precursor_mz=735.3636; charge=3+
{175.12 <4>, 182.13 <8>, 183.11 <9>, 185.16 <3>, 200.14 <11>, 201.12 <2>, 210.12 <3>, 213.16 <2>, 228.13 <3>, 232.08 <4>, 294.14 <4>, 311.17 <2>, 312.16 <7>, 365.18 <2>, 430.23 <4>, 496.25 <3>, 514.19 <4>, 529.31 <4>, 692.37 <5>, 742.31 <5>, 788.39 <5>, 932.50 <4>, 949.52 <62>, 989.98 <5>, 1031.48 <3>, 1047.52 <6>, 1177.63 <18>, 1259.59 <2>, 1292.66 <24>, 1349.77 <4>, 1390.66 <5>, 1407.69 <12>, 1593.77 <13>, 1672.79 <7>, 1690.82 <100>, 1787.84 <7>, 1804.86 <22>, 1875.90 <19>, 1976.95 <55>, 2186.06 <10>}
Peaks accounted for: y1 +R at 175.12, y5 at 529.31, y6 +Y at 692.37, y8 +TR at 949.52, y10 +ID at 1177.63, y11 +D at 1292.66, y12 +D at 1407.69, y13 +W at 1593.77, y14 +P at 1690.82, y15 +N at 1804.86, y16 +A at 1875.90, y17 +T at 1976.95, b2 +QV at 228.13, y8-NH3 at 932.50, y9-NH3 at 1047.52, y12-NH3 at 1390.66, y14-H2O at 1672.79, y15-NH3 at 1787.84, b2-H2O at 210.12, b3-H2O at 311.17, b3-NH3 at 312.16, b5-H2O at 496.25, a2 at 200.14, internal VT-H2O at 183.11, internal VT at 201.12, internal PWDD at 514.19, internal PWDDID at 742.31
Best match: QVTANPWDDIDTRYPVGTR (secure)
Mods: none; Calculated monoisotopic mass: 2203.0658 Da; Precursor mass error: +1.4 ppm; Explained intensity: 88%; Cleavages seen: 12 of 18; Protein: Cytidylate kinase (rpsA, A0A0B7GP67); Protein positions: 590-608; Precursor neutral mass: 2203.069 Da; Order not shown by the fragments: Q1-V2, I10-D11, T12-R13, P15-T18

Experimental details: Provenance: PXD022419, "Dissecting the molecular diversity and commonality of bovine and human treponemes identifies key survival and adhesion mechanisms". Experimental condition: organism: Treponema phagedenis; material: cell pellet. For digestion, trypsin was used. Instrument | Q Exactive.